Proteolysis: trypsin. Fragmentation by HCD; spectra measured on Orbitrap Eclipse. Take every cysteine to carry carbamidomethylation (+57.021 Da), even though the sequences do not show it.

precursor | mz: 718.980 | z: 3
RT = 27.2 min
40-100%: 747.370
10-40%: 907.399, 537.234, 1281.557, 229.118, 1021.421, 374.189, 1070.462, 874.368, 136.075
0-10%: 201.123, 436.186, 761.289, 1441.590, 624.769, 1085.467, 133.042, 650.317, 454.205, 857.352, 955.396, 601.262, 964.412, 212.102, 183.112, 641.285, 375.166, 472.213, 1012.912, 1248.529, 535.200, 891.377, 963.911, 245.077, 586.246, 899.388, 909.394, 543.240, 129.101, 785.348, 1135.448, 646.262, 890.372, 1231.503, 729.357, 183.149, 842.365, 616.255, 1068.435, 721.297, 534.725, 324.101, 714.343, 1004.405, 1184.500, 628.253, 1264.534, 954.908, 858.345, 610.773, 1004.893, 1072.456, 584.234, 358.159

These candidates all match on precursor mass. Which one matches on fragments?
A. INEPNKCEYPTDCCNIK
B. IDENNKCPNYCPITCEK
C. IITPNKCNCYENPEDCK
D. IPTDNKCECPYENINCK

B
Counting the matched b and y ions gives 2 for A, 27 for B, 1 for C and 1 for D.

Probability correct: 99%
Annotation: 436.186 y3, 537.234 y4, 650.317 y5, 747.370 y6, 374.189 y6++, 907.399 y7, 454.205 y7++, 1070.462 y8, 1184.500 y9, 1281.557 y10, 641.285 y10++, 1441.590 y11, 721.297 y11++, 785.348 y12++, 842.365 y13++, 899.388 y14++, 963.911 y15++, 1021.421 y16++, 229.118 b2, 358.159 b3, 586.246 b5, 714.343 b6, 874.368 b7, 1085.467 b9, 543.240 b9++, 1248.529 b10, 624.769 b10++, 129.101 y1-H2O, 729.357 y6-H2O, 890.372 y7-NH3, 1264.534 y10-NH3, 954.908 y15-H2O++, 955.396 y15-NH3++, 1012.912 y16-NH3++, 857.352 b7-NH3, 1068.435 b9-NH3, 534.725 b9-NH3++, 1231.503 b10-NH3, 616.255 b10-NH3++, 201.123 a2, 212.102 internal PN, 245.077 internal DE, 324.101 internal YC, 375.166 internal PNY, 535.200 internal CPNY, 601.262 internal PITCE, 133.042 imm C(cam), 136.075 imm Y, 964.412 y15++ isotope